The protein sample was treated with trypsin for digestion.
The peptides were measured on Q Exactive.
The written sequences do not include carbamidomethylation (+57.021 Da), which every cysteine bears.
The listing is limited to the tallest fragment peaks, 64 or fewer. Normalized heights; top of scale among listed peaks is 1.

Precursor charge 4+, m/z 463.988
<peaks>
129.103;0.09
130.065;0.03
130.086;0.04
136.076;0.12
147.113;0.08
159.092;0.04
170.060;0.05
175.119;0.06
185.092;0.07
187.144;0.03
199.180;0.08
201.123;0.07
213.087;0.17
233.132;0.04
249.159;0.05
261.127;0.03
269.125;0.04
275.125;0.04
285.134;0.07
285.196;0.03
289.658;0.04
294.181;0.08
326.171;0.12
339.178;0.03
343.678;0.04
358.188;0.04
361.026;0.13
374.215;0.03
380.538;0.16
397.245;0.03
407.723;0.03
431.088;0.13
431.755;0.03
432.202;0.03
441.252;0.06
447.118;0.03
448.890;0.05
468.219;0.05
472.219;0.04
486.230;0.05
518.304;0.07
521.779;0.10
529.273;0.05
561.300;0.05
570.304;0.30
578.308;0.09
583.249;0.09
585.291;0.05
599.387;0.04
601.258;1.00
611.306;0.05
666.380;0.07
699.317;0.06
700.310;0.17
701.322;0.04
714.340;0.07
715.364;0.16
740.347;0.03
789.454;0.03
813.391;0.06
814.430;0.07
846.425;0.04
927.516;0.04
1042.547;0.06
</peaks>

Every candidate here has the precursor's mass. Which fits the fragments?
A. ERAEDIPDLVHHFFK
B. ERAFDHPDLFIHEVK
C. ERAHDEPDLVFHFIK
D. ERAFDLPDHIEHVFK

ERAEDIPDLVHHFFK, option A. Matched b and y ions per candidate: 17 for A, 2 for B, 1 for C and 3 for D.

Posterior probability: 99%
Fragment ions: 147.113 -> y1; 294.181 -> y2; 441.252 -> y3; 578.308 -> y4; 289.658 -> y4++; 715.364 -> y5; 358.188 -> y5++; 814.430 -> y6; 407.723 -> y6++; 927.516 -> y7; 1042.547 -> y8; 521.779 -> y8++; 570.304 -> y9++; 380.538 -> y9+++; 486.230 -> b4; 601.258 -> b5; 714.340 -> b6; 129.103 -> y1-H2O; 130.086 -> y1-NH3; 561.300 -> y9-H2O++; 269.125 -> b2-NH3; 339.178 -> b3-H2O; 468.219 -> b4-H2O; 583.249 -> b5-H2O; 185.092 -> internal PD-CO; 213.087 -> internal PD; 275.125 -> internal HH; 285.134 -> internal HF; 326.171 -> internal DIP; 432.202 -> internal HFF